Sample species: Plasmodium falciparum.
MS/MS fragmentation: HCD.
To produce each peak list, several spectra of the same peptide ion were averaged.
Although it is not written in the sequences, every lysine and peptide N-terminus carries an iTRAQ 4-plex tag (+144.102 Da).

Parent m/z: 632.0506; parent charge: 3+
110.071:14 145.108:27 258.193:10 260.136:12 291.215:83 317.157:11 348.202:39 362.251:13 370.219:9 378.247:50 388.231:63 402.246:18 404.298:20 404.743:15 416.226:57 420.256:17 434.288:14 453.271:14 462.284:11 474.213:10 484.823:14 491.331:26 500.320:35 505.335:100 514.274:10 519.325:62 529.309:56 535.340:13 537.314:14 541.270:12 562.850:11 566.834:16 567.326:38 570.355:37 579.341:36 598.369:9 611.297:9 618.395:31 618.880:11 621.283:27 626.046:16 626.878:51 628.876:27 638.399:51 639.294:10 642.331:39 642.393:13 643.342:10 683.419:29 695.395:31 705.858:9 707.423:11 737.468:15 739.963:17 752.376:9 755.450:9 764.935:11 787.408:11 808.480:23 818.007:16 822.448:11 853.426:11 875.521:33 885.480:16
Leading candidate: DGVILGADKVFISK - 99%
Elemental formula: C79[13C]9H148N19[15N]3O23
Peak assignments:
505.335  y6 2+
291.215  y1
388.231  a3
416.226  b3
529.309  b4
638.399  y4
626.878  y9 2+
378.247  y2
579.341  b9 2+
683.419  y10 2+
145.108  tag ion
628.876  b10 2+
491.331  y3
739.963  y11 2+
885.480  b8
626.046  precursor-H2O 3+
818.007  y13 2+
737.468  y5
642.393  b5
260.136  b1
562.850  y7 2+
317.157  b2
598.369  y8 2+